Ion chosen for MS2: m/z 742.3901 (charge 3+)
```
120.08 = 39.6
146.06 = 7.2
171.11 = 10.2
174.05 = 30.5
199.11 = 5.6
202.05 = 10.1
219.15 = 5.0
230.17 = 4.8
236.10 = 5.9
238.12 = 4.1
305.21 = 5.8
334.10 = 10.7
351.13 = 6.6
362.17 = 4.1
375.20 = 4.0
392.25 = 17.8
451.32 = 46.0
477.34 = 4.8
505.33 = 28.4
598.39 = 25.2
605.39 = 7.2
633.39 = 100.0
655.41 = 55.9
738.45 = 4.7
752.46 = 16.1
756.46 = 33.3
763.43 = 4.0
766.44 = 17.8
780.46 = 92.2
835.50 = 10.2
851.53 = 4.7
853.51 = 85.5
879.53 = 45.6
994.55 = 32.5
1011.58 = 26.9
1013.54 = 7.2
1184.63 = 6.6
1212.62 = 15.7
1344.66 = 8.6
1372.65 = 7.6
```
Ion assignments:
b3: 633.39
b4: 780.46
y5: 853.51
y3: 655.41
y1: 451.32
b5: 879.53
imm. F: 120.08
y4: 756.46
b6: 994.55
b2: 505.33
y2: 598.39
b1: 392.25
a4: 752.46
b7: 1212.62
internal DW[Dioxidation]: 334.10
internal PT-CO: 171.11
y5-H2O: 835.50
a8: 1344.66
b8: 1372.65
y6: 1013.54
a3: 605.39
a7: 1184.63
intact tag: 305.21
internal PT: 199.11
a2: 477.34
a5: 851.53
y4-H2O: 738.45
internal FVD: 362.17
b4-NH3: 763.43
internal QFV: 375.20
Proposed sequence: [TMTpro]-SIQFVDW[Dioxidation]C[Carbamidomethyl]PTGFK[TMTpro]
Match confidence: fairly confident
Modified residues: a TMTpro tag on the N-terminus, dioxidation on W7, carbamidomethylation on C8 and a TMTpro tag on K13; Molecular formula: C90[13C]14H155N19[15N]4O28S; Calculated monoisotopic mass: 2224.1484 Da; Matched intensity: 86%; Bonds covered: 12 of 12; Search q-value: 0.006; Residues the ladder does not order: none

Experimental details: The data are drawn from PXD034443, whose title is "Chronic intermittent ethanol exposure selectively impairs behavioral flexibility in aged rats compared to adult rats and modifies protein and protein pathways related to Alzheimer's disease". The sample was sourced from Rattus norvegicus. Experimental condition: material: hippocampus; time: young adult (8 weeks old at start); tmt mix: ethanol gavage and water gavage rats; fraction: 13. Proteins were proteolysed with trypsin. Mass spectrometer used: Q Exactive HF.